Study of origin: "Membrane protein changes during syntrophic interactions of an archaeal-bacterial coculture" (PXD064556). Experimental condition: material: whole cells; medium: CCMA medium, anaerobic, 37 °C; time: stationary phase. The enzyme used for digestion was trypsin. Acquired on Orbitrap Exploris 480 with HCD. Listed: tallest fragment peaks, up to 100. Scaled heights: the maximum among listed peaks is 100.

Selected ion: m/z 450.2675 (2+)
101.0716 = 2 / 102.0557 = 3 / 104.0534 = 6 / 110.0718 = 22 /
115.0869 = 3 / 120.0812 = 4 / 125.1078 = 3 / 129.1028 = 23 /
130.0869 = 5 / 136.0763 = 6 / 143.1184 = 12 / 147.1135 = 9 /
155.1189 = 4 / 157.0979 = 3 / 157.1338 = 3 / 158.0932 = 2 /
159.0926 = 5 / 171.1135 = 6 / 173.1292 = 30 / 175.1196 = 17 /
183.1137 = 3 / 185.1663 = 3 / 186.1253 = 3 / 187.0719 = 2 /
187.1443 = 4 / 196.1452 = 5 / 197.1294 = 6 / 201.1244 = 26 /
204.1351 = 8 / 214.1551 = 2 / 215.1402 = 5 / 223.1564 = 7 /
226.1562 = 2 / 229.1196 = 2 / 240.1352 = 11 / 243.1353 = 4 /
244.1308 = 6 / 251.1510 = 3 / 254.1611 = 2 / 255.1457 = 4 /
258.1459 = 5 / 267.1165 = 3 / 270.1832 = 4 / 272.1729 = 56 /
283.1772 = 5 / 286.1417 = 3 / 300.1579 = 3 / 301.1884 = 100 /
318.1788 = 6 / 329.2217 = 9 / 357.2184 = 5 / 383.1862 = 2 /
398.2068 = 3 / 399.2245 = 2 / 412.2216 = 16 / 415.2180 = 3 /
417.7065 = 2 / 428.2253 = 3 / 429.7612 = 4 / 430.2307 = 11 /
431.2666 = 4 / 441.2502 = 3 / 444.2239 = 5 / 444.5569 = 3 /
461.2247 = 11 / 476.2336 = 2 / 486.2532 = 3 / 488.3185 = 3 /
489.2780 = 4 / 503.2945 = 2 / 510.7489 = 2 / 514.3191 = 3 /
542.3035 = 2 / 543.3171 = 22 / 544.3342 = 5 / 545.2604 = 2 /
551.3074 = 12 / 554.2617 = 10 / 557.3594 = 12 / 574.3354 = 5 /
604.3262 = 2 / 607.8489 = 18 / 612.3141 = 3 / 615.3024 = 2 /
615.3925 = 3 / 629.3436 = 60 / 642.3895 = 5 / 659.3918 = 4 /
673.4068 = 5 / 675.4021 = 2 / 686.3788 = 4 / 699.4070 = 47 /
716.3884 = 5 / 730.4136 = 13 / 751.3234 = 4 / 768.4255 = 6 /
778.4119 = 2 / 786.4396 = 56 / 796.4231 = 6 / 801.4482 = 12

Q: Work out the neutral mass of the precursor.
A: 898.520 Da [(m/z − 1.00728) × 2].

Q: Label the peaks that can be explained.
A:
y(1) 147.1135
y(2) 204.1351
y(3) 301.1884
y(4) 430.2307
y(5) 543.3171
y(6) 642.3895
y(7) 699.4070
y(8) 786.4396
b(2) 201.1244
b(3) 258.1459
b(4) 357.2184
y(1)-H2O 129.1028
y(1)-NH3 130.0869
y(2)-H2O 186.1253
y(3)-H2O 283.1772
y(4)-H2O 412.2216
y(8)-H2O 768.4255
b(2)-H2O 183.1137
b(3)-H2O 240.1352
a(2) 173.1292
a(4) 329.2217
int(GV) 157.0979
int(IE-CO) 215.1402
int(IE) 243.1353
int(SGV) 244.1308
int(GVI) 270.1832
int(GVIE) 399.2245
imm(E) 102.0557

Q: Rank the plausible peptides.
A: LSGVIEPGK
Reliability: firm, 99%

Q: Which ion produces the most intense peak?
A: The m/z 301.1884 peak is y(3), meaning the last 3 residues (PGK), charge 1+.

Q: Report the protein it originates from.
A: Mechanosensitive ion channel family protein (DVU_1544, Q72BU0, Nitratidesulfovibrio vulgaris), residues 193 to 201.

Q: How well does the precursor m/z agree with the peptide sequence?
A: The theoretical value, m/z 450.2635, yields a relative error of +9.0 ppm.